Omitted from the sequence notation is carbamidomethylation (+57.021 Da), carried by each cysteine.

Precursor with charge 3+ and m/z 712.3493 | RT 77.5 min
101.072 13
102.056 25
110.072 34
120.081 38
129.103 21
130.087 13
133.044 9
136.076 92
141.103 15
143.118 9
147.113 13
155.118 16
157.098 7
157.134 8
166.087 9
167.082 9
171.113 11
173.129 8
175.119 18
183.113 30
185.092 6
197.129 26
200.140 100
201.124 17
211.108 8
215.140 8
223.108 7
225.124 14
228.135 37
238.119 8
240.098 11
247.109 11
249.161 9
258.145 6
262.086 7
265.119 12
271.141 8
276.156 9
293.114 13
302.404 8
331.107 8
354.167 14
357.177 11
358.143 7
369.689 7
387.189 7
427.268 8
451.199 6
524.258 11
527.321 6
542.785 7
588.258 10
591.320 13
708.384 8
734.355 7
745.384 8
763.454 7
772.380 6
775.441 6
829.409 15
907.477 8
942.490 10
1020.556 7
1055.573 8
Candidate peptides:
- NIEVM(ox)NSFELLSHTVEEK	strong
PTMs: oxidation on M5 | Monoisotopic mass: 2134.0252 Da | Error: +0.4 ppm | Backbone bonds with an ion: 7 of 17 | Measured neutral mass: 2134.026 Da | Order taken from the database: N1-I2, V4-E9, S12-E16
Identified fragments:
101.072 13 unassigned
102.056 25 immonium E
110.072 34 immonium H
120.081 38 immonium F
129.103 21 y1-H2O
130.087 13 y1-NH3
133.044 9 unassigned
136.076 92 unassigned
141.103 15 unassigned
143.118 9 unassigned
147.113 13 y1
155.118 16 unassigned
157.098 7 unassigned
157.134 8 unassigned
166.087 9 unassigned
167.082 9 unassigned
171.113 11 unassigned
173.129 8 unassigned
175.119 18 unassigned
183.113 30 unassigned
185.092 6 unassigned
197.129 26 unassigned
200.140 100 a2
201.124 17 unassigned
211.108 8 b2-NH3
215.140 8 unassigned
223.108 7 unassigned
225.124 14 unassigned
228.135 37 b2
238.119 8 unassigned
240.098 11 unassigned
247.109 11 unassigned
249.161 9 unassigned
258.145 6 y2-H2O
262.086 7 unassigned
265.119 12 unassigned
271.141 8 unassigned
276.156 9 y2
293.114 13 unassigned
302.404 8 unassigned
331.107 8 unassigned
354.167 14 unassigned
357.177 11 b3
358.143 7 unassigned
369.689 7 unassigned
387.189 7 y3-H2O
427.268 8 unassigned
451.199 6 unassigned
524.258 11 unassigned
527.321 6 unassigned
542.785 7 unassigned
588.258 10 unassigned
591.320 13 unassigned
708.384 8 unassigned
734.355 7 unassigned
745.384 8 unassigned
763.454 7 unassigned
772.380 6 unassigned
775.441 6 unassigned
829.409 15 y7
907.477 8 unassigned
942.490 10 y8
1020.556 7 unassigned
1055.573 8 y9
Apparently also in the isolation window: (pyro)-QIEYEYK(gg)LAQALHEM(ox)R/3 at m/z 712.35, with y1 175.119, b2 225.124, b3 354.167, y3 451.199, y4 588.258, y6 772.380

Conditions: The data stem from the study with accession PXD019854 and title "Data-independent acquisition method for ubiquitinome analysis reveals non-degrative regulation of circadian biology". Sample from Homo sapiens. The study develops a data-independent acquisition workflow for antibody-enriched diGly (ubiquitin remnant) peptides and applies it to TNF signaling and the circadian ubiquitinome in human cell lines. The sample: strain: U2OS; material: cells; treatment: MG132 (proteasome inhibitor); dose: 10 µM; time: 4 h; medium: DMEM with 10% fetal bovine serum; extract: diGly (K-ε-GG) antibody enrichment; fraction: pool P1. Protein digestion was performed with trypsin. The fragmentation method was HCD, and the measurements were made on Q Exactive.